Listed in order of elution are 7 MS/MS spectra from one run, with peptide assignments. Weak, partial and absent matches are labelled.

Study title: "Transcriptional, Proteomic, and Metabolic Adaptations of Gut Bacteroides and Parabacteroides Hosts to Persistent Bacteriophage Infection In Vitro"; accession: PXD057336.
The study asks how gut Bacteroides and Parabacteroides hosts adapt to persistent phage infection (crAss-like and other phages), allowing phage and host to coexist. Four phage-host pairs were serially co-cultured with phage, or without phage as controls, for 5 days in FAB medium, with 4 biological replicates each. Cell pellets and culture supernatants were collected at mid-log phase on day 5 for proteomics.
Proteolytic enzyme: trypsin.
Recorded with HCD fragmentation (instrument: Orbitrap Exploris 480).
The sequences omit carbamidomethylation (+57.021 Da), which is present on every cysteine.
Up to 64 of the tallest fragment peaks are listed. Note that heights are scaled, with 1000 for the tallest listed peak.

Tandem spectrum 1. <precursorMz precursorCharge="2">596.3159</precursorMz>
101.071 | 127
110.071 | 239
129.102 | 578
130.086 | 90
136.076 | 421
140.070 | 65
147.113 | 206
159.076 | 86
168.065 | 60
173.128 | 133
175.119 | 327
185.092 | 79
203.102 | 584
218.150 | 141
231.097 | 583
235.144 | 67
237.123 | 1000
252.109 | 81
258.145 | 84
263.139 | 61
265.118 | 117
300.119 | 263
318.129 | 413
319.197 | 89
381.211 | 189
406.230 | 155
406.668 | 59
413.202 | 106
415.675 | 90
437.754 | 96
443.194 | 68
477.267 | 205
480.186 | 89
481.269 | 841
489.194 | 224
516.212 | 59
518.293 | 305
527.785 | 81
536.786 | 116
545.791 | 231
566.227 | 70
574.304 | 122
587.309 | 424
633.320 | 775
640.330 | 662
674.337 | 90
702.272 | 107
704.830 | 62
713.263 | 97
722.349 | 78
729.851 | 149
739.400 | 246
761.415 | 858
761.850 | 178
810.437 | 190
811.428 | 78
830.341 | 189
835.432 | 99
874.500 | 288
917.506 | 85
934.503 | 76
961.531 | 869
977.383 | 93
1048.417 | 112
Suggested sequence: TESLKDTIER, probability 0.99
Monoisotopic mass: 1190.6143 Da
Fragment assignments: 175.119 (y1), 203.102 (a2), 231.097 (b2), 300.119 (b3-H2O), 318.129 (b3), 381.211 (y6++), 413.202 (b4-H2O), 437.754 (y7++), 481.269 (y8++), 518.293 (y4), 536.786 (y9-H2O++), 545.791 (y9++), 587.309 (precursor-H2O++), 633.320 (y5), 674.337 (b6), 761.415 (y6), 874.500 (y7), 961.531 (y8)
Another precursor seems to contribute: TYGGHGEQM[+15.9949]AVYASTAK, 3+, precursor 596.27. Ions: 147.113 (y1), 218.150 (y2), 265.118 (b2), 319.197 (y3), 406.230 (y4), 477.267 (y5), 640.330 (y6), 739.400 (y7), 810.437 (y8), 830.341 (b8), 977.383 (b9), 1048.417 (b10)

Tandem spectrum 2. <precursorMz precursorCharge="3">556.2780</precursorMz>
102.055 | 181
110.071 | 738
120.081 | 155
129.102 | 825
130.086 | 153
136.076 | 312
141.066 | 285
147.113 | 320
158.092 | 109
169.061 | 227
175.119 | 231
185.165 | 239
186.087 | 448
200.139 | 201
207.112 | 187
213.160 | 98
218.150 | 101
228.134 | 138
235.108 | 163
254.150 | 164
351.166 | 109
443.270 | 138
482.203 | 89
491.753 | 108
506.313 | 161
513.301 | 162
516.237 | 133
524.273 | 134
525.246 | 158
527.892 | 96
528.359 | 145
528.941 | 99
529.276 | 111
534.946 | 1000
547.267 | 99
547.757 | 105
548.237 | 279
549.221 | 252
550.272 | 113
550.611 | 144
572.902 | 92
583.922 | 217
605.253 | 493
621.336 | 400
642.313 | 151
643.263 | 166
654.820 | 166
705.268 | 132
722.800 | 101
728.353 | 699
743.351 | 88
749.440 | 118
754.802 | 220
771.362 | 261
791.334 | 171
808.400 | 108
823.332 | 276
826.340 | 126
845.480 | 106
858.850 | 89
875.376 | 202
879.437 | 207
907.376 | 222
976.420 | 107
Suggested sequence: RINEEEM[+15.9949]KDAFLR, probability 0.90
Monoisotopic mass: 1665.8145 Da
Fragment assignments: 102.055 (imm E), 120.081 (imm F), 158.092 (y1-NH3), 175.119 (y1), 506.313 (y4), 534.946 (precursor-CH4SO+++), 550.272 (precursor-H2O+++), 550.611 (precursor-NH3+++), 621.336 (y5), 642.313 (b5), 749.440 (y6), 771.362 (b6), 879.437 (y7-NH3)

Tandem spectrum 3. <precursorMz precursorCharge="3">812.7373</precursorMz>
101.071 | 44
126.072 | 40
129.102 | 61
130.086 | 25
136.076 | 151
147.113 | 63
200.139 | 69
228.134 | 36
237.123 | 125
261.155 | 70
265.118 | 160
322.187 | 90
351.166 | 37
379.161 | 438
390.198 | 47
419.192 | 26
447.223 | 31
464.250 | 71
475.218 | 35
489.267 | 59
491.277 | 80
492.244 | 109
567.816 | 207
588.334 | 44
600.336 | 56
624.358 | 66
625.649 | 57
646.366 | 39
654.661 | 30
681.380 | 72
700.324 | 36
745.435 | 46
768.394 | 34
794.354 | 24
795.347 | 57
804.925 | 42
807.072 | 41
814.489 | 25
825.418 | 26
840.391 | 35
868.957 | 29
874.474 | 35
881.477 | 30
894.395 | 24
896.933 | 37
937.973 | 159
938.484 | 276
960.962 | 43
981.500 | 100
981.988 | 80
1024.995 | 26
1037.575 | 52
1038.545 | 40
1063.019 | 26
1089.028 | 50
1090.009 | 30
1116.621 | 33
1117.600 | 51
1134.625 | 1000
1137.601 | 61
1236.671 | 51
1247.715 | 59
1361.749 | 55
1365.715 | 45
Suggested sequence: [-17.0265]-QTVYSPQTDHLSDPNRPSVSPK, probability 0.90
Monoisotopic mass: 2435.1717 Da
Fragment assignments: 101.071 (imm Q), 129.102 (y1-H2O), 130.086 (y1-NH3), 136.076 (imm Y), 147.113 (y1), 447.223 (a4), 475.218 (b4), 491.277 (y9++), 825.418 (y15++), 937.973 (y17++), 1063.019 (y19++)
Another precursor seems to contribute: TYNLPVGGHVVVENK, 2+, precursor 813.44. Ions: 261.155 (y2), 265.118 (b2), 379.161 (b3), 390.198 (y3), 489.267 (y4), 492.244 (b4), 588.334 (y5), 1037.575 (y10), 1134.625 (y11), 1137.601 (b11), 1236.671 (b12), 1247.715 (y12), 1361.749 (y13), 1365.715 (b13)

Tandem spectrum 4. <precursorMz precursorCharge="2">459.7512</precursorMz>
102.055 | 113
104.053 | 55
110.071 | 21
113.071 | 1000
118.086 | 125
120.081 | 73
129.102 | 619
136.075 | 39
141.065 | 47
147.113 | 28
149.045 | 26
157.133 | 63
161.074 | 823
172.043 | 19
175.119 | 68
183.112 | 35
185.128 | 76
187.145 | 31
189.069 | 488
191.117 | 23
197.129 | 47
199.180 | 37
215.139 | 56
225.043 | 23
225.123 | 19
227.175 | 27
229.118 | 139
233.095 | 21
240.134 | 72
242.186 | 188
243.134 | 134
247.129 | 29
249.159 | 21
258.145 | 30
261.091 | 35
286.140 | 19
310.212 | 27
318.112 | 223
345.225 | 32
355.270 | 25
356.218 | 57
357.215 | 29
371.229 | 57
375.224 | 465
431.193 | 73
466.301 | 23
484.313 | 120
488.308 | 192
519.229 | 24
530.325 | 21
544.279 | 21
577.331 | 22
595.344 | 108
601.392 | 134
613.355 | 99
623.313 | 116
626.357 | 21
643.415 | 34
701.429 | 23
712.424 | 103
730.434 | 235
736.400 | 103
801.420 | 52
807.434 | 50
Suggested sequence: GMELIKEV, probability 0.99
Monoisotopic mass: 917.4892 Da
Fragment assignments: 102.055 (imm E), 104.053 (imm M), 118.086 (y1), 161.074 (a2), 189.069 (b2), 199.180 (internal LI-CO), 215.139 (internal EL-CO), 225.123 (internal EL-H2O), 227.175 (internal LI), 229.118 (y2-H2O), 233.095 (internal ME-CO), 240.134 (internal KE-H2O), 242.186 (internal IK), 243.134 (internal EL), 247.129 (y2), 258.145 (internal KE), 261.091 (internal ME), 318.112 (b3), 355.270 (internal LIK), 356.218 (internal ELI), 357.215 (y3-H2O), 371.229 (internal IKE), 375.224 (y3), 431.193 (b4), 484.313 (internal ELIK), 488.308 (y4), 544.279 (b5), 601.392 (y5), 712.424 (y6-H2O), 730.434 (y6), 801.420 (b7)

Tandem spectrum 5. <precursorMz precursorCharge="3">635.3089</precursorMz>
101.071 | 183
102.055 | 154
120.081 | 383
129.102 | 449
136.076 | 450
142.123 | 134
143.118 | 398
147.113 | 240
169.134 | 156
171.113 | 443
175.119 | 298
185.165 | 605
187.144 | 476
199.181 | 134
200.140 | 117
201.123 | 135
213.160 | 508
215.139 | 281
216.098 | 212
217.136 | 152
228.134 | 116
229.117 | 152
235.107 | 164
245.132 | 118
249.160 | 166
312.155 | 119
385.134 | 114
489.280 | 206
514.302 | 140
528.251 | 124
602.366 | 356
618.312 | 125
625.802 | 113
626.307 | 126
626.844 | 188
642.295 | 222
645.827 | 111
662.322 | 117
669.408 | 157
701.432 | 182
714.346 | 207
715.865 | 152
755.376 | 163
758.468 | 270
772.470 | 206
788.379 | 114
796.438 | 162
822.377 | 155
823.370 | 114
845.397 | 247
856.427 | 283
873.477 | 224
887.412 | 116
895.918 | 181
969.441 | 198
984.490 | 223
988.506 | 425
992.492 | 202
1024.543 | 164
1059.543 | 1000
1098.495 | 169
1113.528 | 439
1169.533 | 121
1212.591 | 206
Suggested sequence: ITDFSQVEQTLNSHER, probability 0.99
Monoisotopic mass: 1902.9072 Da
Fragment assignments: 101.071 (imm Q), 102.055 (imm E), 120.081 (imm F), 175.119 (y1), 187.144 (a2), 215.139 (b2), 312.155 (b3-H2O), 528.251 (y4), 642.295 (y5), 662.322 (y11-NH3++), 714.346 (y12++), 755.376 (y6), 845.397 (y14++), 856.427 (y7), 887.412 (y15-NH3++), 895.918 (y15++), 984.490 (y8), 1113.528 (y9), 1212.591 (y10)

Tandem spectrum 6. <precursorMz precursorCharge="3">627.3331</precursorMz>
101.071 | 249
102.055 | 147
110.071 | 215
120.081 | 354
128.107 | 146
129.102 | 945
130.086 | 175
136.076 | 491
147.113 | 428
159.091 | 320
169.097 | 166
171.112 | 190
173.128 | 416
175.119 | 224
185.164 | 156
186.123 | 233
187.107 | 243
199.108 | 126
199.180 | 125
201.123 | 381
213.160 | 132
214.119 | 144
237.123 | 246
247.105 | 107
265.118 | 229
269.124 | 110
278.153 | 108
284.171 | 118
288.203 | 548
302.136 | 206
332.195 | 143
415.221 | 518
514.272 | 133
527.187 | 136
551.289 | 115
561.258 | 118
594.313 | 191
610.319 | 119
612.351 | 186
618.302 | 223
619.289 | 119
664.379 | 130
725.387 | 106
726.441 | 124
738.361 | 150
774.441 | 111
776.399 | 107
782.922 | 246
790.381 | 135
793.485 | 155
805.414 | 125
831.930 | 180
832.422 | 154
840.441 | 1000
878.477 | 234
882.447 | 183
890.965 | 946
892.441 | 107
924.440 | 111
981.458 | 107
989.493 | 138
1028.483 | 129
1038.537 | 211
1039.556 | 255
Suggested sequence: VTDEEIRQVEHLVNAK, probability 0.90
Monoisotopic mass: 1878.9799 Da
Fragment assignments: 101.071 (imm Q), 102.055 (imm E), 110.071 (imm H), 129.102 (y1-H2O), 130.086 (y1-NH3), 147.113 (y1), 173.128 (a2), 201.123 (b2), 332.195 (y3), 594.313 (y15+++), 664.379 (y6-NH3), 782.922 (y13++), 831.930 (b14++), 840.441 (y14++), 882.447 (y15-NH3++), 890.965 (y15++)

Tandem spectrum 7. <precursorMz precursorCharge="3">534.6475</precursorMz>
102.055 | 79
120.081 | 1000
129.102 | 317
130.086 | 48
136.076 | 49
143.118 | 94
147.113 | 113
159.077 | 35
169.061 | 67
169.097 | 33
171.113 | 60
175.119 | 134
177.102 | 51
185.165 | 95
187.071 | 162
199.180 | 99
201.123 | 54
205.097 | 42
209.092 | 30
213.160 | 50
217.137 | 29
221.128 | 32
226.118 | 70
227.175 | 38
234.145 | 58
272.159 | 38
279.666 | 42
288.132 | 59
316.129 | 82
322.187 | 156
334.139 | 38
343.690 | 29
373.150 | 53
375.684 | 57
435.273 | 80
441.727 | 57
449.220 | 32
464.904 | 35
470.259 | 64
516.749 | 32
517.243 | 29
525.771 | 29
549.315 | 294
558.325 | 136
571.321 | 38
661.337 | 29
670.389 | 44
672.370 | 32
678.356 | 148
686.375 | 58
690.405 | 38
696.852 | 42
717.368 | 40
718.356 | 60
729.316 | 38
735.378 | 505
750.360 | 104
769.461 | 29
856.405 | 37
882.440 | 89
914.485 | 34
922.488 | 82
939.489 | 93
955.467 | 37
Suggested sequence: LIVKLESFNPAGSVK, probability 0.65; or LIVKIESFNPAGSVK, probability 0.25
Leucine and isoleucine cannot be told apart here.
Fragment assignments for the first candidate: 102.055 (imm E), 120.081 (imm F), 129.102 (y1-H2O), 130.086 (y1-NH3), 147.113 (y1), 199.180 (a2), 226.118 (internal PAG), 227.175 (b2), 279.666 (y6++), 558.325 (y6), 672.370 (y7)
Another precursor seems to contribute: EGFGENLFR, 2+, precursor 534.76. Ions: 175.119 (y1), 187.071 (b2), 322.187 (y2), 334.139 (b3), 435.273 (y3), 549.315 (y4), 678.356 (y5), 735.378 (y6)